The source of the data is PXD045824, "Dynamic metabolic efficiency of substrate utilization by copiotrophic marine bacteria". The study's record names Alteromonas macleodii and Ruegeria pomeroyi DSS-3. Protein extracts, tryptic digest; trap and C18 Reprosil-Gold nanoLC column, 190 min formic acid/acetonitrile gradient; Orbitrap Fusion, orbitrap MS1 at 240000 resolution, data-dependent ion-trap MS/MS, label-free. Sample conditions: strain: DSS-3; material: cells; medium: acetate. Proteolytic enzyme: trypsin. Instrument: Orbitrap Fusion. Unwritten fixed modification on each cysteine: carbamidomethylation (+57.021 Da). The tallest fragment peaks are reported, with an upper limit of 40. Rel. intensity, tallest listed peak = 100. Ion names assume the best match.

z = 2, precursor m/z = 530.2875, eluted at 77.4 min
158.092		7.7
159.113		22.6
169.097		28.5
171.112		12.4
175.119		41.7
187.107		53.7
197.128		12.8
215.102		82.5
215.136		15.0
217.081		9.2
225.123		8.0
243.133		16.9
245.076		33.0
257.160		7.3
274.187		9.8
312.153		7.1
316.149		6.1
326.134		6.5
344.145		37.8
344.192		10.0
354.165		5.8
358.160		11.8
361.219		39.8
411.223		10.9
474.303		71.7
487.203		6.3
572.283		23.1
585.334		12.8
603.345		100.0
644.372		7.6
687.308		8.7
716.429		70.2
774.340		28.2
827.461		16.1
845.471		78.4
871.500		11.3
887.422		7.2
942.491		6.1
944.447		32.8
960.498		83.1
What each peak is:
- 175.119: y1
- 274.187: y2
- 361.219: y3
- 474.303: y4
- 603.345: y5
- 716.429: y6
- 845.471: y7
- 960.498: y8
- 215.102: b2
- 344.145: b3
- 158.092: y1-NH3
- 257.160: y2-NH3
- 344.192: y3-NH3
- 585.334: y5-H2O
- 827.461: y7-H2O
- 942.491: y8-H2O
- 326.134: b3-H2O
- 187.107: a2
- 316.149: a3
- 217.081: DE-CO internal
- 225.123: EL-H2O internal
- 243.133: EL internal
- 245.076: DE internal
- 358.160: DEL internal
- 487.203: DELE internal
Interpretation: VDELELSVR
Est. probability: 0.99
Chemical formula: C45H78N12O17; Calculated mass: 1058.5608 Da; Mass error: -0.3 ppm; Share of listed intensity explained: 78%; Cleavages seen: 8 of 8; Source protein: DNA-directed RNA polymerase subunit alpha (rpoA, Q5LW32); Position in protein: 258-266; Observed mass: 1058.560 Da; Residues the ladder does not order: none